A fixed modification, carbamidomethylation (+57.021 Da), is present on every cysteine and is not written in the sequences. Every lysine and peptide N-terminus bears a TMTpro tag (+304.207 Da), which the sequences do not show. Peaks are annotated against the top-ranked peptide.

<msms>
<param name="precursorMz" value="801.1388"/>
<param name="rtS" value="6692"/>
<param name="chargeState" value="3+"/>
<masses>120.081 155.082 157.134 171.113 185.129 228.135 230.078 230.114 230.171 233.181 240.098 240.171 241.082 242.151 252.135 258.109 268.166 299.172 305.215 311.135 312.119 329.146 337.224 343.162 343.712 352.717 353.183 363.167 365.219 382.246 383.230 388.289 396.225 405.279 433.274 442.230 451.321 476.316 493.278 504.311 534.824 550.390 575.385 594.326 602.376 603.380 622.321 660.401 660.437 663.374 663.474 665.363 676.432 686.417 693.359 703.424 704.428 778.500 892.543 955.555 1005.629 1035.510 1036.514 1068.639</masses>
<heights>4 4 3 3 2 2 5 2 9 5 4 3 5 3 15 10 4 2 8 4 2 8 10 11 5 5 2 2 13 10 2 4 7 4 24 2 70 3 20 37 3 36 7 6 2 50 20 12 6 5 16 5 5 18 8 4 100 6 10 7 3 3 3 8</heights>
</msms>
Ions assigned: 451.32 = y1 +K, 550.39 = y2 +V, 663.47 = y3 +L, 778.50 = y4 +D, 892.54 = y5 +N, 1005.63 = y6 +I, 433.27 = b1 +Q, 504.31 = b2 +A, 603.38 = b3 +V, 704.43 = b4 +T, 955.56 = b7 +PPG, 1068.64 = b8 +L, 686.42 = b4-18, 405.28 = a1, 476.32 = a2, 575.39 = a3, 676.43 = a4, 155.08 = internal PG, 157.13 = internal AI-28, 171.11 = internal AV, 185.13 = internal AI, 228.14 = internal IN, 230.08 = internal ND, 230.11 = internal QE-28, 240.10 = internal QE-18, 242.15 = internal LQ, 252.14 = internal PPG, 258.11 = internal QE, 268.17 = internal PGL, 299.17 = internal GLQ, 311.14 = internal QEA-18, 329.15 = internal QEA, 343.16 = internal IND, 353.18 = internal TPPG, 365.22 = internal PPGL, 396.23 = internal PGLQ, 442.23 = internal LQEA, 493.28 = internal PPGLQ, 622.32 = internal PPGLQE, 305.22 = intact tag
Assignment: QAVTPPGLQEAINDLVK - very strong
Modifications: only the fixed ones
Elemental formula: C95[13C]14H183N23[15N]4O32
Calculated monoisotopic mass: 2400.3874 Da
Explained intensity: 82%
Backbone bonds with an ion: 12 of 16
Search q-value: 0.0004
Protein's organism: Rattus norvegicus

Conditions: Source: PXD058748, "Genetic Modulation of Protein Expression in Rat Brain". The analysed material came from Rattus norvegicus. The sample: material: whole brain. Peptides were produced with trypsin as the protease. These are HCD spectra acquired on Orbitrap Fusion.